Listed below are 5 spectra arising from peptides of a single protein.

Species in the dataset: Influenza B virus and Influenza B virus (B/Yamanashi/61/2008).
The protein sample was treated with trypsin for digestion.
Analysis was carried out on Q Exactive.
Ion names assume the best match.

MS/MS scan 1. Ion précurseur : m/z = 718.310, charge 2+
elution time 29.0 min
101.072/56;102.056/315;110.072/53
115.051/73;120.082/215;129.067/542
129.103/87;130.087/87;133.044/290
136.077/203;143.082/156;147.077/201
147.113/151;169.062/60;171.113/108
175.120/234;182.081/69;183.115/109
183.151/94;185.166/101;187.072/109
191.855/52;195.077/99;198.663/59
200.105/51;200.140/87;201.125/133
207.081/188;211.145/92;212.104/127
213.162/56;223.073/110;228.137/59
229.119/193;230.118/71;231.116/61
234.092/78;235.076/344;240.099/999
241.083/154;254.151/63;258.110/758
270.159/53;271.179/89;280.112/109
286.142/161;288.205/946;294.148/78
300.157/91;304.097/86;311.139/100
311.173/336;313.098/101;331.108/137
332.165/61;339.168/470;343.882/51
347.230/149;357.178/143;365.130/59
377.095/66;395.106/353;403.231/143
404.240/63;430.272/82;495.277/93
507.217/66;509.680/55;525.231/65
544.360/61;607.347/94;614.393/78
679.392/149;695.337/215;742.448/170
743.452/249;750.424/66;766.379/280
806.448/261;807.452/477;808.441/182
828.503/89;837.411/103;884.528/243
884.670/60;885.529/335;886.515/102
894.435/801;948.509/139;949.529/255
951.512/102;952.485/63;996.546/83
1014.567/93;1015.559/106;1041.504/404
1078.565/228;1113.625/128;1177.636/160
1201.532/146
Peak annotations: 288.205 is y2; 894.435 is y8; 1041.504 is y9; 395.106 is b3; 235.076 is b2; 102.056 is immonium E; 133.044 is immonium C(cam); 766.379 is y6; 175.120 is y1; 695.337 is y5; 120.082 is immonium F; 136.077 is immonium Y; 207.081 is a2; 1201.532 is y10; 403.231 is y3; 331.108 is b3-CH4SO; 837.411 is y7; 271.179 is y2-NH3; 377.095 is b3-H2O; 365.130 is int(C[Carbamidomethyl]FG); 200.105 is int(GAA)
Ranking:
  M[Oxidation]SC[Carbamidomethyl]FGAAYEDLR | very strong, 99%

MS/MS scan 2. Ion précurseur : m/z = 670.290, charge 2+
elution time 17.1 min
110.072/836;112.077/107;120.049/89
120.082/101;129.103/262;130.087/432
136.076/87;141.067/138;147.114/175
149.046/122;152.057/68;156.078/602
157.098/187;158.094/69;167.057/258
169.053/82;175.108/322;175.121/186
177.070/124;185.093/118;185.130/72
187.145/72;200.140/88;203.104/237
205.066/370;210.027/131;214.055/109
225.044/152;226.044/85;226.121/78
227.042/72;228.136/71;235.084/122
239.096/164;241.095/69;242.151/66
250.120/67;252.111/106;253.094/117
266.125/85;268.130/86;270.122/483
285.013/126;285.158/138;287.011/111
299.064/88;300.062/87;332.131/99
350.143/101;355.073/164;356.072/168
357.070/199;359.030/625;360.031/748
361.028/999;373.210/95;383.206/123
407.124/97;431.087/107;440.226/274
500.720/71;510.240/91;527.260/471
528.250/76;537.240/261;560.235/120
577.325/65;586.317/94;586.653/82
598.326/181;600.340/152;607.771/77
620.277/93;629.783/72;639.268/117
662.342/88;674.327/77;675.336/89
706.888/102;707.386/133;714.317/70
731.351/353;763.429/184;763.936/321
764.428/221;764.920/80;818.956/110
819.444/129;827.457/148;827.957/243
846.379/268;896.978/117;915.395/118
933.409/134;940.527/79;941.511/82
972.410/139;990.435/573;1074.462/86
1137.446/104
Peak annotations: 110.072 is immonium H; 156.078 is y1; 990.435 is y10; 270.122 is y2; 527.260 is y5; 731.351 is y7; 175.108 is a2; 440.226 is y4; 846.379 is y8; 203.104 is b2; 972.410 is y10-H2O; 285.158 is int(GLN); 933.409 is y9; 383.206 is y3; 560.235 is y11-H2O++; 185.093 is b2-H2O; 915.395 is y9-H2O; 253.094 is y2-NH3; 252.111 is y2-H2O; 350.143 is b3; 120.082 is immonium F; 332.131 is b3-H2O; 407.124 is int(M[Oxidation]GSD); 510.240 is y5-NH3; 674.327 is y6; 714.317 is y7-NH3
Ranking:
  TTM[Oxidation]GSDGFSGLNH | very strong, 99%

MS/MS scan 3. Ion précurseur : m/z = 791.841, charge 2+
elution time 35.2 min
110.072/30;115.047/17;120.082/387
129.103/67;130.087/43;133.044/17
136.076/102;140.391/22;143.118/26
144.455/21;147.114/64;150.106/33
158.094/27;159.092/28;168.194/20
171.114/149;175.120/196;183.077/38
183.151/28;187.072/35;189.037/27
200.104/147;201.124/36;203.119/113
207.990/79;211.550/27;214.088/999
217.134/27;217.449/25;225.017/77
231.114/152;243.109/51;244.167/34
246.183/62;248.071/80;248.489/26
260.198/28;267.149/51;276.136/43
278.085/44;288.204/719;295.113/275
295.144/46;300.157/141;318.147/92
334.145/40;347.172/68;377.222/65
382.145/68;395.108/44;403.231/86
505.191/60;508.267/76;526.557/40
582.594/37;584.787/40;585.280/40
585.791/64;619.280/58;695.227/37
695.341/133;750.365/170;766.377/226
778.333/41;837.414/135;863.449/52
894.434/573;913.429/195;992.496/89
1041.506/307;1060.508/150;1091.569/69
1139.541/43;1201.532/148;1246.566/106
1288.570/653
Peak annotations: 288.204 is y2; 1288.570 is y11; 894.434 is y8; 120.082 is immonium F; 1041.506 is y9; 295.113 is b2; 766.377 is y6; 175.120 is y1; 231.114 is b2-CH4SO; 1201.532 is y10; 200.104 is int(GAA); 837.414 is y7; 695.341 is y5; 136.076 is immonium Y; 318.147 is b3-CH4SO; 403.231 is y3; 248.071 is int(SC[Carbamidomethyl]); 347.172 is int(FGAA); 382.145 is b3; 395.108 is int(M[Oxidation]SC[Carbamidomethyl]); 276.136 is int(FGA); 158.094 is y1-NH3; 133.044 is immonium C(cam)
Ranking:
  FM[Oxidation]SC[Carbamidomethyl]FGAAYEDLR | very strong, 99%

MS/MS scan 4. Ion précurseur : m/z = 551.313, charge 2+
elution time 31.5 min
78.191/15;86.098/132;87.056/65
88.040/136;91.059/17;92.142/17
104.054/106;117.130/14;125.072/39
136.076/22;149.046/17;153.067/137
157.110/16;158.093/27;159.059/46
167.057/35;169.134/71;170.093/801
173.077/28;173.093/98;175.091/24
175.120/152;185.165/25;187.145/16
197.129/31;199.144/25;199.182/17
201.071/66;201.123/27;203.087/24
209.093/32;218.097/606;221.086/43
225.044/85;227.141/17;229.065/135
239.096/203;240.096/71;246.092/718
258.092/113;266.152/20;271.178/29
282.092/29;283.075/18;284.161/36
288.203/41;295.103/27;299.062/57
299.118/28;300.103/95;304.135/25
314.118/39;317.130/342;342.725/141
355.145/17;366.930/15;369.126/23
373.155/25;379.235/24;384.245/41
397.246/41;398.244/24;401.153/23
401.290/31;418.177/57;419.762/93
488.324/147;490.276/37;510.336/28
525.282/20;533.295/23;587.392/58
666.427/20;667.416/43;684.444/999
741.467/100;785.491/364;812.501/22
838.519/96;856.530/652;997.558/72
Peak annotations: 684.444 is y6; 246.092 is b2; 856.530 is y8; 218.097 is a2; 785.491 is y7; 317.130 is b3; 175.120 is y1; 488.324 is y4; 342.725 is y6++; 229.065 is b2-NH3; 86.098 is immonium L/I; 104.054 is immonium M; 173.093 is int(AT); 838.519 is y8-H2O; 300.103 is b3-NH3; 419.762 is y8-H2O++; 169.134 is int(PV-CO); 87.056 is a1; 587.392 is y5; 418.177 is b4; 667.416 is y6-NH3; 288.203 is y2; 397.246 is int(PVSI); 384.245 is y7-H2O++; 284.161 is int(PVS); 401.290 is y3; 197.129 is int(PV); 271.178 is y2-NH3; 299.118 is b3-H2O; 201.123 is int(SI); 158.093 is y1-NH3; 304.135 is int(MAT); 203.087 is int(MA); 175.091 is int(MA-CO); 401.153 is b4-NH3; 666.427 is y6-H2O; 266.152 is int(PVS-H2O); 157.110 is y1-H2O
Ranking:
  NMATPVSILR | very strong, 99%

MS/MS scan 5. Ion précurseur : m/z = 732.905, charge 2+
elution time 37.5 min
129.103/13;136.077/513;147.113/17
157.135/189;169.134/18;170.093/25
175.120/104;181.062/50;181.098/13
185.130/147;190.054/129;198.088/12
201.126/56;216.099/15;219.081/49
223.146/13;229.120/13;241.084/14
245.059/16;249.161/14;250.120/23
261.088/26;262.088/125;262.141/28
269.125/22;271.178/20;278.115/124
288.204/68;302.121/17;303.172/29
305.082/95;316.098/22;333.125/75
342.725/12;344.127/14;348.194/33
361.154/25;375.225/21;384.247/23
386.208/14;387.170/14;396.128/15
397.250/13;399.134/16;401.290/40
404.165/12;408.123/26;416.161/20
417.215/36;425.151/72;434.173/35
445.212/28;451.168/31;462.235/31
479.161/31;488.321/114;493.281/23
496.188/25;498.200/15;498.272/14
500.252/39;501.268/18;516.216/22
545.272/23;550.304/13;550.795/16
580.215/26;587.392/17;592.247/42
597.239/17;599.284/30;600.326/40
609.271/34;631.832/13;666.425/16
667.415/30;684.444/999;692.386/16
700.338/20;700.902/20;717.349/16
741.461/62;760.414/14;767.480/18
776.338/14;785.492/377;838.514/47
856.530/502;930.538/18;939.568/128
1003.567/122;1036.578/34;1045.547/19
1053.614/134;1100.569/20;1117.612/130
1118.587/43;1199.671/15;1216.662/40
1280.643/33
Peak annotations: 684.444 is y6; 136.077 is immonium Y; 856.530 is y8; 785.492 is y7; 157.135 is a2; 185.130 is b2; 1053.614 is y10-CH4SO; 1117.612 is y10; 939.568 is y9-CH4SO; 262.088 is int(NM[Oxidation]); 278.115 is int(YN); 1003.567 is y9; 488.321 is y4; 175.120 is y1; 333.125 is int(NM[Oxidation]A); 425.151 is int(YNM[Oxidation]); 288.204 is y2; 201.126 is int(SI); 219.081 is int(M[Oxidation]A); 838.514 is y8-H2O; 592.247 is b5-NH3; 401.290 is y3; 434.173 is int(NM[Oxidation]AT); 609.271 is b5; 348.194 is b3; 462.235 is b4; 667.415 is y6-NH3; 445.212 is b4-NH3; 496.188 is int(YNM[Oxidation]A); 545.272 is b5-CH4SO; 493.281 is y9-H2O++; 384.247 is y7-H2O++; 250.120 is int(YN-CO); 271.178 is y2-NH3; 700.902 is precursor-CH4SO++; 767.480 is y7-H2O; 587.392 is y5; 550.795 is y10-NH3++; 550.304 is y10-H2O++; 631.832 is y11-H2O++; 397.250 is int(PVSI); 342.725 is y6++
Ranking:
  ALYNM[Oxidation]ATPVSILR | very strong, 99%

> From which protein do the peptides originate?
Nucleoprotein (NP, A0A6G9JWQ2, Influenza B).

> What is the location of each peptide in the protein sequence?
TTMGSDGFSGLNH (184-196), ALYNMATPVSILR (361-373), NMATPVSILR (364-373), FMSCFGAAYEDLR (386-398), MSCFGAAYEDLR (387-398).

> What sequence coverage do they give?
Covered residues: 39/560 (7%).